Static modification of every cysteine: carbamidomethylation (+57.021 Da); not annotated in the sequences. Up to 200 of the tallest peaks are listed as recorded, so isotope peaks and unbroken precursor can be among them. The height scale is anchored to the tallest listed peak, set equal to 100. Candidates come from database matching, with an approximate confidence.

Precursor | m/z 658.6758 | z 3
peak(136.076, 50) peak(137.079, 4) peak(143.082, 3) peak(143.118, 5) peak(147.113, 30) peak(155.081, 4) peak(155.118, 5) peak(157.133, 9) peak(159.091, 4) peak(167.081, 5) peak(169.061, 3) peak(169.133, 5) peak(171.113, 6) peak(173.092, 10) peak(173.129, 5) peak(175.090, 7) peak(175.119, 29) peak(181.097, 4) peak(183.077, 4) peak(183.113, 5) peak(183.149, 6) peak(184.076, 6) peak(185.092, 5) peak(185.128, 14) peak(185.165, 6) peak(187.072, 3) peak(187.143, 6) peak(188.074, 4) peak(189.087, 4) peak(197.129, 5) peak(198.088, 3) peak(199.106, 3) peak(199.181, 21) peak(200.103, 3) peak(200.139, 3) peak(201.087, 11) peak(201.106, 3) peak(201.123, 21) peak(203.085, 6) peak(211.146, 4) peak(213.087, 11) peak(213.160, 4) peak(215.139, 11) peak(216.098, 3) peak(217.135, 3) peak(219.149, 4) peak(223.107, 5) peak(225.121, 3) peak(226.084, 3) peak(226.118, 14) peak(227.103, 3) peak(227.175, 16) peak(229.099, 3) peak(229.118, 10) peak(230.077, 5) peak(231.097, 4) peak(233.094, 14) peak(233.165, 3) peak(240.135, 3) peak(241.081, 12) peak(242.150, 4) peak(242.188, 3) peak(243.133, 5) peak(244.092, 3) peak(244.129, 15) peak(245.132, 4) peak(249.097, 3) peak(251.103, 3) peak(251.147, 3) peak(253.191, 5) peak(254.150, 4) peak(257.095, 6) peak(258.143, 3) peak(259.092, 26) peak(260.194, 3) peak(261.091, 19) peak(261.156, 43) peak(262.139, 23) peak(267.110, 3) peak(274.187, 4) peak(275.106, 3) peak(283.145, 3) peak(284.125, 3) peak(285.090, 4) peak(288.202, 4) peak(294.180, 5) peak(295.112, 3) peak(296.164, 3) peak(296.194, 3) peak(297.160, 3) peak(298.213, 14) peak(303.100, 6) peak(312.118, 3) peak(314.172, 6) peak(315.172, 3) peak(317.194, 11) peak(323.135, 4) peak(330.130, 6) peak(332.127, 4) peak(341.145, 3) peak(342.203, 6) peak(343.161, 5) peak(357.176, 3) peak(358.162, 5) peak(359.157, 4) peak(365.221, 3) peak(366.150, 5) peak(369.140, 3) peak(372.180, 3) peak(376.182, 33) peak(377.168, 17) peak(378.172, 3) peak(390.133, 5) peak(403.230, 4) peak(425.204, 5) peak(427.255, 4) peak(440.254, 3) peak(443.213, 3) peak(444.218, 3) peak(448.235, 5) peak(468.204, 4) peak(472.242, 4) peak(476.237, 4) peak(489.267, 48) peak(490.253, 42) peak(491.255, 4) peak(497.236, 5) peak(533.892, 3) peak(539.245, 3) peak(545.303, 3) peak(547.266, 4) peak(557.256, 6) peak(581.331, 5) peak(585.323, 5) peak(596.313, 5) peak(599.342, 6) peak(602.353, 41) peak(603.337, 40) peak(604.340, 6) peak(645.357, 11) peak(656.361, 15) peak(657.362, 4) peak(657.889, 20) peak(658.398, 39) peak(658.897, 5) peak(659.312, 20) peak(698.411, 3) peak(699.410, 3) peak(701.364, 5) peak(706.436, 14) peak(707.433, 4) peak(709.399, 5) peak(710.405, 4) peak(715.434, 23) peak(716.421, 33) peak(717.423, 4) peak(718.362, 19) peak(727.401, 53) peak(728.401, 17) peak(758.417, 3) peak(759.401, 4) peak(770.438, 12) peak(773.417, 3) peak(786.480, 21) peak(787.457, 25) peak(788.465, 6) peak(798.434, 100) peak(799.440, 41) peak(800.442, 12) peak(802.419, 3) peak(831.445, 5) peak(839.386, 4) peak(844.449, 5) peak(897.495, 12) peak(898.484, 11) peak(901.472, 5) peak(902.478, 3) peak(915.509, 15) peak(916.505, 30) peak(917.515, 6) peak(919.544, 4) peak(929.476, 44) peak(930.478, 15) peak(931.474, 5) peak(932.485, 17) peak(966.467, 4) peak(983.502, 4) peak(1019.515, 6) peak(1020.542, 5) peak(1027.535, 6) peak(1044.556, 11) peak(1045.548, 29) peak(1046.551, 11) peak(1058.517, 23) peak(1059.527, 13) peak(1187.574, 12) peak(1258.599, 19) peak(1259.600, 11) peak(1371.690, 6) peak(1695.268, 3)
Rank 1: KIEDLGAAMEEALILDN[+0.9840]K (leaning)
Measured neutral mass: 1973.006 Da
Peak annotations: 143.082 internal AA, 143.118 internal LG-28, 147.113 y1, 157.133 internal AL-28, 171.113 internal LG, 173.092 internal EA-28, 175.090 internal AM-28, 183.077 internal EA-18, 185.128 internal AL, 189.087 y3^2+, 199.181 internal LI-28, 200.103 internal GAA, 201.087 internal EA, 201.123 internal DL-28, 203.085 internal AM, 215.139 internal IE-28, 227.175 internal LI, 229.118 internal DL, 231.097 internal EE-28, 233.094 internal ME-28, 241.081 internal EE-18, 242.150 internal LGA, 242.188 b2, 243.133 internal IE, 244.129 y2-18, 245.132 y2-18 isotope, 259.092 internal EE, 261.091 internal ME, 262.139 y2, 296.164 internal EAL-18, 298.213 internal ALI, 312.118 internal EEA-18, 314.172 internal EAL, 330.130 internal EEA, 332.127 internal AME, 342.203 internal ILD, 357.176 internal DLGA, 358.162 internal IED, 359.157 y3-18, 377.168 y3, 378.172 y3 isotope, 390.133 internal MEE, 427.255 internal EALI, 443.213 internal EEAL, 472.242 y4-18, 490.253 y4, 491.255 y4 isotope, 581.331 b5-18, 585.323 y5-18, 599.342 b5, 603.337 y5, 604.340 y5 isotope, 656.361 b6, 657.362 b6 isotope, 698.411 y6-18, 699.410 a7, 709.399 b7-18, 710.405 b7-18 isotope, 716.421 y6, 717.423 y6 isotope, 727.401 b7, 728.401 b7 isotope, 770.438 y7-17, 787.457 y7, 788.465 y7 isotope, 798.434 b8, 799.440 b8 isotope, 800.442 b8 2nd isotope, 898.484 y8-18, 916.505 y8, 917.515 y8 isotope, 929.476 b9, 930.478 b9 isotope, 931.474 b9 2nd isotope, 1027.535 y9-18, 1045.548 y9, 1046.551 y9 isotope, 1058.517 b10, 1059.527 b10 isotope, 1187.574 b11, 1258.599 b12, 1259.600 b12 isotope, 1371.690 b13

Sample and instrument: The sample was sourced from Mus musculus. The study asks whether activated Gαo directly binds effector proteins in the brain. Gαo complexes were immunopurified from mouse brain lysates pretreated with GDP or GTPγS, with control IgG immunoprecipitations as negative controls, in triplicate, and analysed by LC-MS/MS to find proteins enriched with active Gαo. Sample conditions: material: whole brain lysate immunoprecipitate; treatment: anti-Gαo IP, GTPγS; dose: 100 µM nucleotide; extract: gel plug in-gel tryptic digest. Proteolysis was carried out with trypsin. The peptide ions were fragmented by HCD; the mass spectrometer was Q Exactive Plus.